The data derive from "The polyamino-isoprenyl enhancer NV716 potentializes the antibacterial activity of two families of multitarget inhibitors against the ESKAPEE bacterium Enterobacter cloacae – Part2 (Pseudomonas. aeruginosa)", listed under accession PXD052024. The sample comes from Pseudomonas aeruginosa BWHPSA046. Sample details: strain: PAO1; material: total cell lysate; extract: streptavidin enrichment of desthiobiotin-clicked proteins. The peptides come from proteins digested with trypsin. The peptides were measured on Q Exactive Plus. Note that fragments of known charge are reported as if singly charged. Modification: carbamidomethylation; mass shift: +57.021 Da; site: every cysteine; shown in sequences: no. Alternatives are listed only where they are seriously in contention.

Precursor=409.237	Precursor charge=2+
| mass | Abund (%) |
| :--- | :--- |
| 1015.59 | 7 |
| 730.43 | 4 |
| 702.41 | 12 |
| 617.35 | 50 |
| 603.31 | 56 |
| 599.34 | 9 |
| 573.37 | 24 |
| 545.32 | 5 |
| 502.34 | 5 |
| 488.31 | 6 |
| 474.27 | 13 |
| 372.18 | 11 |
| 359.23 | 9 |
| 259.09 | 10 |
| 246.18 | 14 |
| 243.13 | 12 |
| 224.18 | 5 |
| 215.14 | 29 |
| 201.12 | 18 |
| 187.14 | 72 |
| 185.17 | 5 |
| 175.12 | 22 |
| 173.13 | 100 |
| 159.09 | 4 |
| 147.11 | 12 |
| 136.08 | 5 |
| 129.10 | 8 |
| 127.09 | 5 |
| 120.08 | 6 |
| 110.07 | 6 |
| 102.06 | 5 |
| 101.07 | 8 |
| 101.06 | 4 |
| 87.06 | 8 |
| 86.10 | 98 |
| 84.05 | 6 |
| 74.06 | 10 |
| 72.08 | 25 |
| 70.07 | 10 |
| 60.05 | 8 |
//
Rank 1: SLEEIVK (0.95)
Elemental formula: C36H64N8O13
Share of listed intensity explained: 59%
Backbone bonds with an ion: 5 of 6
Observed mass: 816.459 Da
Order taken from the database: E4-I5
Peak labels: [(147.11, "y1"), (246.18, "y2"), (488.31, "y4"), (617.35, "y5"), (730.43, "y6"), (201.12, "b2"), (129.10, "y1-H2O"), (599.34, "y5-H2O"), (60.05, "a1"), (173.13, "a2"), (215.14, "LE-CO internal"), (243.13, "LE internal"), (259.09, "EE internal"), (372.18, "LEE internal"), (72.08, "imm V"), (84.05, "imm E-H2O"), (86.10, "imm L/I"), (102.06, "imm E")]